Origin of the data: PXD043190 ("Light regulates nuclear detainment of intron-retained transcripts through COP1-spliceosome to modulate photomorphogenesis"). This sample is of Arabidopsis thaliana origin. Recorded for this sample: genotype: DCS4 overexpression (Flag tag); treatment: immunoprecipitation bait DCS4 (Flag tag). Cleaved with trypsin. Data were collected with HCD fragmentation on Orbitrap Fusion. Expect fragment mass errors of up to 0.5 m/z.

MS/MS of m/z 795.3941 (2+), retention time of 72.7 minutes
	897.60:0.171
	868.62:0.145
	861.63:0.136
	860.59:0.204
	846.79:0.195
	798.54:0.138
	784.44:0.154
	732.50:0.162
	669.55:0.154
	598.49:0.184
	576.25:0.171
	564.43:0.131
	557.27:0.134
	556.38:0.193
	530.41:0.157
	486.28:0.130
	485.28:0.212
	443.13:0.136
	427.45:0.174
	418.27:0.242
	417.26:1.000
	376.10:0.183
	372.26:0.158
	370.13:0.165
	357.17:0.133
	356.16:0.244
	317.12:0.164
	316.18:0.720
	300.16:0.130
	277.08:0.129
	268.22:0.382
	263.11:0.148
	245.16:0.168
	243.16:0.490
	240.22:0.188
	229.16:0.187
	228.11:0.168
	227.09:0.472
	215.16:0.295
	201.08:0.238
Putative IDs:
1) LELELAEVEM(+15.99)PGLM	99%
Mods: oxidation on M10; Elemental formula: C69H116N14O24S2; Theoretical neutral mass: 1588.7728 Da; Matched intensity: 39%; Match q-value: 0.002; Neutral mass: 1588.774 Da; Termini: one end was not made by the enzyme
Annotation:
ion	m/z
y2	263.11
y4	417.26
y5	564.43
b2	243.16
b3	356.16
b4	485.28
b5	598.49
b6	669.55
b7	798.54
b8	897.60
y2-H2O	245.16
a2	215.16
y4 iso1	418.27